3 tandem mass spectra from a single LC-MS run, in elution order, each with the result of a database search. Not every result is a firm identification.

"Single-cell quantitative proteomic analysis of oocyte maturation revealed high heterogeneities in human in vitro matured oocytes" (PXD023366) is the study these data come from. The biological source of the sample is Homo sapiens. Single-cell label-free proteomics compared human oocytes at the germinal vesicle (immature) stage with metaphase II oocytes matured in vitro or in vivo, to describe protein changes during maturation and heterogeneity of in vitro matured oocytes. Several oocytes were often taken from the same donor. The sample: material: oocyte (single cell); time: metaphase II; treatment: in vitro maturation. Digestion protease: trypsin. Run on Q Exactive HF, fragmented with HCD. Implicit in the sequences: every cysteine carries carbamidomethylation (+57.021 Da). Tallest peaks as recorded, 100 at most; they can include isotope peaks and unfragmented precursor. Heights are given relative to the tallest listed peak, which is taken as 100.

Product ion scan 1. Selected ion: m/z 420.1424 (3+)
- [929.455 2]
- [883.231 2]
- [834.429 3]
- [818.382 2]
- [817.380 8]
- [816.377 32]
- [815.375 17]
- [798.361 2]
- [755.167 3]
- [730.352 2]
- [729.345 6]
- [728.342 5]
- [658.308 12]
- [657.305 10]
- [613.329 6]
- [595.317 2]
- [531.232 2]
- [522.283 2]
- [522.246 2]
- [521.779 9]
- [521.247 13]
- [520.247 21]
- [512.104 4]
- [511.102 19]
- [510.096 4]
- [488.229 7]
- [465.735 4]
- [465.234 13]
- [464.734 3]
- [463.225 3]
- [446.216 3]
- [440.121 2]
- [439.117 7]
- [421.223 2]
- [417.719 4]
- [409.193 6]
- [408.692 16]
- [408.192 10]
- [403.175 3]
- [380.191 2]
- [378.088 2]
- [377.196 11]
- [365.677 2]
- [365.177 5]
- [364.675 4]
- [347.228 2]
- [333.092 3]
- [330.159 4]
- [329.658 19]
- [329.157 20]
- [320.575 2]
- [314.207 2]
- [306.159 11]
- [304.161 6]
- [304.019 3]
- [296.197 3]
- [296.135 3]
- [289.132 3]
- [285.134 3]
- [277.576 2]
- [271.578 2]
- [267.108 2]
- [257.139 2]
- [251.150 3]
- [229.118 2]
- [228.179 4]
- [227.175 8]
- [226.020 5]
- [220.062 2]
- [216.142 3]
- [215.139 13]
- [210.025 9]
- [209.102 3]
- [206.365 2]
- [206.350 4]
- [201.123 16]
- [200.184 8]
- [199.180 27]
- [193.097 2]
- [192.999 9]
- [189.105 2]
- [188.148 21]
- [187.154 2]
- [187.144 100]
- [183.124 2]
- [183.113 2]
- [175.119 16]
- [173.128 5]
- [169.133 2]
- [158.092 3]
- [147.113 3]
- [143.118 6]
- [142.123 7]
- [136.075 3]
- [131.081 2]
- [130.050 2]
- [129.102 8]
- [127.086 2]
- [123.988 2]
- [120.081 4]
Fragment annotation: 175.119 = y1 +R; 306.159 = y2 +M; 377.196 = y3 +A; 285.134 = b2 +HF; 510.096 = b4 +GD[+52.9115]; 158.092 = y1-17; 289.132 = y2-17; 488.229 = y4-17; 257.139 = a2; 120.081 = imm. F
Peptide call: HFGDEDQAMR with an iron(III) ion in place of three protons (+52.911 Da); the site is not settled
Estimated confidence: 0.40

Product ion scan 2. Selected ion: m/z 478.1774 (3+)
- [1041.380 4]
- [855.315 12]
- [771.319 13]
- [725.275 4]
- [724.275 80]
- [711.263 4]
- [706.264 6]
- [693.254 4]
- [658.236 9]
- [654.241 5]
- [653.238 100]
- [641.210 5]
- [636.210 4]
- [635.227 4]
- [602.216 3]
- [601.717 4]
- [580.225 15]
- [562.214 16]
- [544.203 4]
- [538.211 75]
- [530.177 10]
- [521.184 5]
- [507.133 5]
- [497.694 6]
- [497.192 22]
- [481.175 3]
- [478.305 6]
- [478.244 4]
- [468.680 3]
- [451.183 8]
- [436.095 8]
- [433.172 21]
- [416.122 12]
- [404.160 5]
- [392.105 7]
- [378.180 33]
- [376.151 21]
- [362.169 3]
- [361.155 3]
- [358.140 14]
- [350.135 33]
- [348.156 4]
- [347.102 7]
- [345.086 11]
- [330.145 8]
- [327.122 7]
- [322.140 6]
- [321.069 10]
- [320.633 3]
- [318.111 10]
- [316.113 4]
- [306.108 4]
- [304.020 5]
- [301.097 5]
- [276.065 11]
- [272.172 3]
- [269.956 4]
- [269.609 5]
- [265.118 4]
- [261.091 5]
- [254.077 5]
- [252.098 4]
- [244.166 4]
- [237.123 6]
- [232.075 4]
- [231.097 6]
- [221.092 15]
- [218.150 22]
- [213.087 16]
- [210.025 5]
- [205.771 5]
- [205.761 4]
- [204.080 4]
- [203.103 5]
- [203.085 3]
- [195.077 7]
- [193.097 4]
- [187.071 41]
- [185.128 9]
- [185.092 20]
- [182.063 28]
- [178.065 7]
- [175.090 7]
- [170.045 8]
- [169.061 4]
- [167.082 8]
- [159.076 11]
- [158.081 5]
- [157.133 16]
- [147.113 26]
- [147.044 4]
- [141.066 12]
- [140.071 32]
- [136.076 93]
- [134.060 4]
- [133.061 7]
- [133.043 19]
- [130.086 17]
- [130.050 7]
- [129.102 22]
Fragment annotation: none
Peptide call: unassigned

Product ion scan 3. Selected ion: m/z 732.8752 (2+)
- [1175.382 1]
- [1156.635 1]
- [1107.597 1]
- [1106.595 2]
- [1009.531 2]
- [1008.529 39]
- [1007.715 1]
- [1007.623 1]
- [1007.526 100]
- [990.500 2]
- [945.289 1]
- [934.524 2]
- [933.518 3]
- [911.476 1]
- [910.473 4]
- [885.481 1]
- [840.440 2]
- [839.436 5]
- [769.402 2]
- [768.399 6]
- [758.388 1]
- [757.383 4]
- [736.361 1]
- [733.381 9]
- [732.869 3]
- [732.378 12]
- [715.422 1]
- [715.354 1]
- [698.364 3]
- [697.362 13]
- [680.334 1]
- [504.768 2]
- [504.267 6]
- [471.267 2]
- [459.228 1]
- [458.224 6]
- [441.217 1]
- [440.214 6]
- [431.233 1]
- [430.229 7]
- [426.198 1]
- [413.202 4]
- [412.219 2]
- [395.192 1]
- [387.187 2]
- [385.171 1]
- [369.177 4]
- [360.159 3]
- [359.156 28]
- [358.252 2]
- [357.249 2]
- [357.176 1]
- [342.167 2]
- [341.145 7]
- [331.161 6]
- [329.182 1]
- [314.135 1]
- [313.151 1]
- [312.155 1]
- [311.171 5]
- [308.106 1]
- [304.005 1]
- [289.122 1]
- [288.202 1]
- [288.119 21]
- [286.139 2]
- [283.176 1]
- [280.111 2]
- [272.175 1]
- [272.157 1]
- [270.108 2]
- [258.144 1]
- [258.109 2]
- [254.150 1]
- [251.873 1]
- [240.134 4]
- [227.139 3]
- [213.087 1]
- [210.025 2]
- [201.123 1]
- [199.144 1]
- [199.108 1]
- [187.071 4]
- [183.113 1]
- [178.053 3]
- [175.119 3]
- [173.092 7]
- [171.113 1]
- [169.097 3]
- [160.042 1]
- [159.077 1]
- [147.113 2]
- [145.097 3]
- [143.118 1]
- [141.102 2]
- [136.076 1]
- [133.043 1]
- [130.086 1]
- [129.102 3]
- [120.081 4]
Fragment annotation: 175.119 = y1 +R; 272.175 = y2 +P; 471.267 = y4 +QA; 839.436 = y8; 910.473 = y9 +A; 1007.526 = y10 +P; 504.267 = y10^2; 1106.595 = y11 +V; 173.092 = b2 +TA; 288.119 = b3 +D; 359.156 = b4 +A; 458.224 = b5 +V; 680.334 = y6-17; 990.500 = y10-17; 270.108 = b3-18; 341.145 = b4-18; 440.214 = b5-18; 145.097 = a2; 331.161 = a4; 430.229 = a5; 141.102 = internal-PA-28; 143.118 = internal-AV-28; 159.077 = internal-AD-28; 169.097 = internal-PA; 171.113 = internal-AV; 187.071 = internal-AD; 240.134 = internal-PAA; 258.109 = internal-EQ; 286.139 = internal-DAV; 311.171 = internal-PAAA; 357.176 = internal-ADAV; 369.177 = internal-AAPE; 426.198 = internal-APEQ; 289.122 = b3 13C; 360.159 = b4 13C; 431.233 = a5 13C; 441.217 = b5-18 13C; 459.228 = b5 13C; 504.768 = y10^2 13C; 840.440 = y8 13C; 911.476 = y9 13C; 1008.529 = y10 13C; 1009.531 = y10 13C2; 1107.597 = y11 13C
Peptide call: TADAVPAAAPEQAPR
Estimated confidence: 0.99